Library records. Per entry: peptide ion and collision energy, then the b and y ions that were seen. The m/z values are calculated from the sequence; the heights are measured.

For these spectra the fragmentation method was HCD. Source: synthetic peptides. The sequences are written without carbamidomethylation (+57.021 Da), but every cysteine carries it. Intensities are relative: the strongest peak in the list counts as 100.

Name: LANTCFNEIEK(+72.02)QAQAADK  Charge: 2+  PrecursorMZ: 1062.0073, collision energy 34
147.113/43 = y1
185.128/41 = b2
262.140/33 = y2
299.171/26 = b3
333.177/49 = y3
400.219/28 = b4
404.214/78 = y4
532.273/48 = y5
603.310/100 = y6
731.368/51 = y7
931.484/74 = y8
1060.527/76 = y9
1173.611/56 = y10
1302.654/23 = y11
1416.697/40 = y12
1563.765/26 = y13

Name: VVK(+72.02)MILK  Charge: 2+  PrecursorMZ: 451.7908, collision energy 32
147.113/28 = y1
199.144/24 = b2
260.197/15 = y2
352.722/5 = y5 2+
373.281/12 = y3
399.260/14 = b3
402.257/15 = y6 2+
504.321/20 = y4
530.301/7 = b4
643.385/3 = b5
704.438/100 = y5
756.469/1 = b6
803.506/41 = y6

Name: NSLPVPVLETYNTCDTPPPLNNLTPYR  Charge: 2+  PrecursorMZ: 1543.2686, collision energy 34
175.119/9 = y1
202.082/14 = b2
315.166/31 = b3
412.219/15 = b4
435.235/38 = y3
511.287/5 = b5
536.283/12 = y4
649.367/7 = y5
763.410/9 = y6
877.453/8 = y7
1087.589/8 = y9
1184.642/20 = y10
1281.695/100 = y11
1382.743/36 = y12
1657.800/7 = y14
1758.848/6 = y15
1872.891/5 = y16

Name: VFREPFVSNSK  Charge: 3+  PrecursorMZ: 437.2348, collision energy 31
147.113/100 = y1
202.126/3 = b3 2+
234.145/28 = y2
247.144/5 = b2
266.648/7 = b4 2+
267.648/4 = y5 2+
315.174/19 = b5 2+
348.188/28 = y3
388.708/6 = b6 2+
389.708/1 = y7 2+
435.220/51 = y4
454.230/1 = y8 2+
532.280/42 = y9 2+
532.288/42 = b4
534.288/60 = y5
605.814/52 = y10 2+
629.341/15 = b5
681.357/21 = y6
776.409/26 = b6
778.409/7 = y7
875.477/1 = b7
907.452/1 = y8

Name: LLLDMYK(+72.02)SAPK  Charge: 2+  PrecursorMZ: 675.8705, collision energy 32
147.113/53 = y1
227.175/100 = b2
244.166/32 = y2
315.203/10 = y3
340.259/3 = b3
402.235/12 = y4
455.286/1 = b4
475.257/3 = b7 2+
562.786/9 = y9 2+
586.327/1 = b5
602.351/20 = y5
749.390/2 = b6
765.414/17 = y6
896.455/26 = y7
1011.482/48 = y8
1036.538/4 = b8
1107.575/6 = b9
1124.566/88 = y9
1237.650/9 = y10

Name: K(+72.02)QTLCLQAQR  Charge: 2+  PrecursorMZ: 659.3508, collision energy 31
175.119/100 = y1
303.178/4 = y2
329.182/50 = b2
374.215/18 = y3
430.230/20 = b3
502.273/19 = y4
615.357/27 = y5
775.388/5 = y6
816.428/1 = b6

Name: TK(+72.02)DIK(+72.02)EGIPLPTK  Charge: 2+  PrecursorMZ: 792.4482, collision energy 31
147.113/83 = y1
248.160/16 = y2
302.171/96 = b2
345.213/100 = y3
417.198/97 = b3
430.224/23 = b6 2+
458.297/13 = y4
555.350/63 = y5
668.434/5 = y6
725.456/14 = y7
730.398/13 = b5
854.498/20 = y8
1029.546/12 = b8
1054.614/15 = y9
1167.698/14 = y10
1282.725/10 = y11

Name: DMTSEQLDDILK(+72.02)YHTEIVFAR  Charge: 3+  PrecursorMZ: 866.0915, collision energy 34
175.119/100 = y1
246.156/20 = y2
247.075/51 = b2
348.122/23 = b3
393.224/21 = y3
492.293/16 = y4
605.377/18 = y5
668.356/22 = y10 2+
734.420/18 = y6
781.440/14 = y12 2+
835.467/37 = y7
896.467/17 = y14 2+
972.526/65 = y8
1135.589/79 = y9
1335.706/37 = y10
1448.790/21 = y11

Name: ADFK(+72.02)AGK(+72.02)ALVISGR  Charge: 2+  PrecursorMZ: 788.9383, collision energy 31
175.119/13 = y1
187.071/6 = b2
232.140/12 = y2
319.172/44 = y3
334.140/11 = b3
432.257/43 = y4
458.285/1 = y8 2+
531.325/25 = y5
534.256/20 = b4
605.293/11 = b5
622.372/3 = y11 2+
644.409/23 = y6
662.314/6 = b6
695.906/2 = y12 2+
715.446/42 = y7
862.430/6 = b7
915.562/13 = y8
933.468/4 = b8
972.584/98 = y9
1043.621/100 = y10
1046.552/7 = b9
1145.620/2 = b10
1243.737/13 = y11
1345.736/1 = b12

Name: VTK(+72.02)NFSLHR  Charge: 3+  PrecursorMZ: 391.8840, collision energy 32
175.119/100 = y1
201.123/54 = b2
213.135/10 = y3 2+
256.651/6 = y4 2+
258.145/23 = b4 2+
312.178/67 = y2
330.185/4 = y5 2+
387.206/20 = y6 2+
425.262/75 = y3
487.264/46 = y7 2+
512.294/68 = y4
515.282/29 = b4
537.788/60 = y8 2+
659.362/41 = y5
662.351/9 = b5
749.383/1 = b6
773.405/80 = y6

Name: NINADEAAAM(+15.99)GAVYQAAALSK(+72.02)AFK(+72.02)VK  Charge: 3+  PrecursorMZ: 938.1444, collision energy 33
147.113/100 = y1
228.134/67 = b2
246.181/27 = y2
342.177/19 = b3
413.214/20 = b4
446.297/45 = y3
593.366/57 = y4
664.403/66 = y5
870.395/27 = b9
951.551/95 = y7
1017.431/23 = b10
1064.635/76 = y8
1135.672/61 = y9
1206.709/70 = y10
1277.746/33 = y11